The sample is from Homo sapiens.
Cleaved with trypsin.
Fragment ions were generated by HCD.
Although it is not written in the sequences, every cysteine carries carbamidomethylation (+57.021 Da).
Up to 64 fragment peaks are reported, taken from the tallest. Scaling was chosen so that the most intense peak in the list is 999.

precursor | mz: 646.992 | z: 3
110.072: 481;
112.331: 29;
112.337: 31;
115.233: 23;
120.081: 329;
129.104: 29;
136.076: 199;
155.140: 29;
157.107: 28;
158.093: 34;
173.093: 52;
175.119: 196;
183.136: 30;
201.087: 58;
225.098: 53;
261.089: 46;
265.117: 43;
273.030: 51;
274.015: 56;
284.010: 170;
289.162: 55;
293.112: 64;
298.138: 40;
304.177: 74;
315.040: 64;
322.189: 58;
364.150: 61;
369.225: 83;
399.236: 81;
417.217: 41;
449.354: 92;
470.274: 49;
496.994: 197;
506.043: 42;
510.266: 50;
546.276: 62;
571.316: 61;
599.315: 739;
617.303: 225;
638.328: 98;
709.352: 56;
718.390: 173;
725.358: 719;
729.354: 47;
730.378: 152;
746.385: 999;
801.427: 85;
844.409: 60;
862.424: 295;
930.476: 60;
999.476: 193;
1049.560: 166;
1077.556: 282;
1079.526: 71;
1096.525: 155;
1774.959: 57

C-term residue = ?
R (arginine).

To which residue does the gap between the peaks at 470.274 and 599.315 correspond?
Gap 129.041: glutamate (E), residue mass 129.043.

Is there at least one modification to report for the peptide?
No, there is none to report.

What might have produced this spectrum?
RLEAEFPPHHSQSTFR - 0.99

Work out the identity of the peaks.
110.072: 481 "Imm-H";
112.331: 29 "?";
112.337: 31 "?";
115.233: 23 "?";
120.081: 329 "Imm-F";
129.104: 29 "?";
136.076: 199 "?";
155.140: 29 "?";
157.107: 28 "y_1-H2O";
158.093: 34 "y_1-NH3";
173.093: 52 "int(EA-CO)";
175.119: 196 "y_1";
183.136: 30 "?";
201.087: 58 "int(EA)";
225.098: 53 "int(HS)";
261.089: 46 "?";
265.117: 43 "?";
273.030: 51 "?";
274.015: 56 "?";
284.010: 170 "?";
289.162: 55 "?";
293.112: 64 "?";
298.138: 40 "?";
304.177: 74 "y_2-H2O";
315.040: 64 "?";
322.189: 58 "y_2";
364.150: 61 "?";
369.225: 83 "?";
399.236: 81 "b_3";
417.217: 41 "?";
449.354: 92 "?";
470.274: 49 "b_4";
496.994: 197 "?";
506.043: 42 "?";
510.266: 50 "y_4";
546.276: 62 "?";
571.316: 61 "?";
599.315: 739 "b_5";
617.303: 225 "?";
638.328: 98 "y_5";
709.352: 56 "?";
718.390: 173 "a_6";
725.358: 719 "y_6";
729.354: 47 "b_6-NH3";
730.378: 152 "?";
746.385: 999 "b_6";
801.427: 85 "?";
844.409: 60 "y_7-H2O";
862.424: 295 "y_7";
930.476: 60 "?";
999.476: 193 "y_8";
1049.560: 166 "a_9";
1077.556: 282 "b_9";
1079.526: 71 "?";
1096.525: 155 "y_9";
1774.959: 57 "?"